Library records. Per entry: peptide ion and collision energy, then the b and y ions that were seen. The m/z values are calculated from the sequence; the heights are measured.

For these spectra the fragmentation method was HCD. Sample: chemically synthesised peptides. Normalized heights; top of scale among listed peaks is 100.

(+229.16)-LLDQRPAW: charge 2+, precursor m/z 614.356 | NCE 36
205.097, 5% [y1]
276.134, 5% [y2]
343.254, 16% [b1]
373.187, 14% [y3]
428.266, 21% [b5 2+]
456.338, 14% [b2]
476.793, 1% [b6 2+]
512.311, 2% [b7 2+]
529.288, 3% [y4]
571.365, 100% [b3]
657.347, 90% [y5]
699.424, 8% [b4]
772.374, 4% [y6]
855.525, 1% [b5]
885.458, 10% [y7]

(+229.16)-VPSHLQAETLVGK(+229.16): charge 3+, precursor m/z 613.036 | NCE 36
325.695, 96% [b4 2+]
329.239, 25% [b1]
373.752, 1% [y5 2+]
376.276, 16% [y1]
382.237, 41% [b5 2+]
433.297, 100% [y2]
446.266, 99% [b6 2+]
481.785, 52% [b7 2+]
513.323, 37% [b3]
532.366, 83% [y3]
546.306, 43% [b8 2+]
596.830, 21% [b9 2+]
645.450, 34% [y4]
650.382, 51% [b4]
653.372, 3% [b10 2+]
746.497, 41% [y5]
763.466, 24% [b5]
875.540, 21% [y6]
891.525, 4% [b6]
946.577, 31% [y7]
962.562, 1% [b7]
1074.636, 9% [y8]
1187.720, 2% [y9]

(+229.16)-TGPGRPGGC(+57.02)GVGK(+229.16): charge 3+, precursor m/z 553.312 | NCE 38
331.218, 38% [b1]
349.711, 41% [b5 2+]
375.212, 4% [y5 2+]
376.276, 17% [y1]
388.239, 39% [b2]
433.297, 100% [y2]
480.760, 23% [y8 2+]
532.366, 19% [y3]
542.314, 20% [b4]
563.785, 6% [b10 2+]
589.387, 49% [y4]
635.848, 16% [y11 2+]
664.359, 29% [y12 2+]
698.415, 4% [b5]
749.418, 10% [y5]
806.439, 10% [y6]
863.461, 15% [y7]
960.513, 36% [y8]

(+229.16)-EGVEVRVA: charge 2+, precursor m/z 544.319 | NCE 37
189.123, 10% [y2]
345.224, 4% [y3]
359.213, 18% [b1]
416.234, 10% [b2]
444.293, 79% [y4]
450.261, 77% [b6 2+]
499.795, 10% [b7 2+]
515.303, 37% [b3]
573.336, 5% [y5]
644.345, 100% [b4]
672.404, 2% [y6]
729.425, 26% [y7]
743.414, 17% [b5]

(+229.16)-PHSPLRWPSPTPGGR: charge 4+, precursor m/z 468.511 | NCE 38
175.119, 15% [y1]
193.611, 18% [y4 2+]
232.140, 2% [y2]
232.645, 32% [b2 2+]
276.161, 18% [b3 2+]
289.162, 19% [y3]
306.522, 1% [b6 3+]
324.687, 1% [b4 2+]
327.223, 3% [b1]
368.549, 1% [b7 3+]
386.215, 100% [y4]
400.900, 1% [b8 3+]
429.910, 4% [b9 3+]
459.280, 15% [b6 2+]
464.282, 24% [b2]
551.314, 8% [b3]
552.319, 9% [b7 2+]
555.794, 2% [y10 2+]
566.309, 5% [b14 3+]
584.315, 16% [y6]
600.846, 4% [b8 2+]
612.336, 6% [y11 2+]
644.362, 32% [b9 2+]
660.862, 28% [y12 2+]
704.378, 6% [y13 2+]
743.412, 2% [b11 2+]
768.400, 5% [y8]
954.479, 2% [y9]

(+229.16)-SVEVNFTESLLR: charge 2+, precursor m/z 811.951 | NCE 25
175.119, 100% [y1]
288.203, 12% [y2]
317.202, 65% [b1]
416.271, 56% [b2]
488.319, 95% [y4]
545.313, 80% [b3]
644.382, 58% [b4]
718.409, 19% [y6]
758.425, 35% [b5]
865.478, 19% [y7]
905.493, 32% [b6]
979.521, 45% [y8]
1078.589, 59% [y9]
1135.583, 75% [b8]
1207.632, 48% [y10]
1222.615, 18% [b9]
1306.700, 53% [y11]
1448.783, 50% [b11]